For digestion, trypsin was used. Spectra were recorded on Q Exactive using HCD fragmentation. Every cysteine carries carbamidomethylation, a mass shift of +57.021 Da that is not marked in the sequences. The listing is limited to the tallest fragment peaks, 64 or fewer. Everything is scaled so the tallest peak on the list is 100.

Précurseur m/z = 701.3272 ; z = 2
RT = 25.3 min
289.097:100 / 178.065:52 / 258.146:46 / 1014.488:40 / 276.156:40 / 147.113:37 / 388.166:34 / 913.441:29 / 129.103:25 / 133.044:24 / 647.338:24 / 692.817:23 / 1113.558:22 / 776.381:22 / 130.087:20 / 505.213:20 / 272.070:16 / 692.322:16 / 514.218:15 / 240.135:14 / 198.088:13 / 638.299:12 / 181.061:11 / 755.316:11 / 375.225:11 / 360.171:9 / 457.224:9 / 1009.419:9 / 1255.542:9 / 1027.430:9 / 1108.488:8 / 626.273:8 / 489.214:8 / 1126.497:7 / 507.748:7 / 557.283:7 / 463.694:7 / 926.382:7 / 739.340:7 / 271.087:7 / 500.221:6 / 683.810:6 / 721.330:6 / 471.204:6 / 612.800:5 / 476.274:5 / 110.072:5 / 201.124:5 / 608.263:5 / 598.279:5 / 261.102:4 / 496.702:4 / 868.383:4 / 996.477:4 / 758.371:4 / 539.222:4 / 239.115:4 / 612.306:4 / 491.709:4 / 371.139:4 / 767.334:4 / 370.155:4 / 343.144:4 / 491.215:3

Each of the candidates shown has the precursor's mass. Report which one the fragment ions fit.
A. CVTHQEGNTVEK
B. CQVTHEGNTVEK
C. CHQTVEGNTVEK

B, which is CQVTHEGNTVEK.

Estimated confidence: 99%
Peak annotations:
m/z 289.097: b2
m/z 258.146: y2-H2O
m/z 1014.488: y9
m/z 276.156: y2
m/z 147.113: y1
m/z 388.166: b3
m/z 913.441: y8
m/z 129.103: y1-H2O
m/z 133.044: a1
m/z 647.338: y6
m/z 692.817: precursor-NH3++
m/z 1113.558: y10
m/z 776.381: y7
m/z 130.087: y1-NH3
m/z 505.213: b9-H2O++
m/z 272.070: b2-NH3
m/z 692.322: precursor-H2O++
m/z 514.218: b9++
m/z 755.316: b6
m/z 375.225: y3
m/z 360.171: a3
m/z 457.224: y8++
m/z 1009.419: b9-H2O
m/z 1255.542: b11
m/z 1027.430: b9
m/z 1108.488: b10-H2O
m/z 626.273: b5
m/z 489.214: b4
m/z 1126.497: b10
m/z 507.748: y9++
m/z 557.283: y10++
m/z 463.694: b8++
m/z 926.382: b8
m/z 271.087: b2-H2O
m/z 471.204: b4-H2O
m/z 612.800: y11-NH3++
m/z 476.274: y4
m/z 110.072: imm H
m/z 201.124: internal VT
m/z 608.263: b5-H2O
m/z 598.279: a5
m/z 261.102: a2
m/z 996.477: y9-H2O
m/z 758.371: y7-H2O
m/z 239.115: internal TH
m/z 612.306: y11-H2O++
m/z 371.139: b3-NH3
m/z 370.155: b3-H2O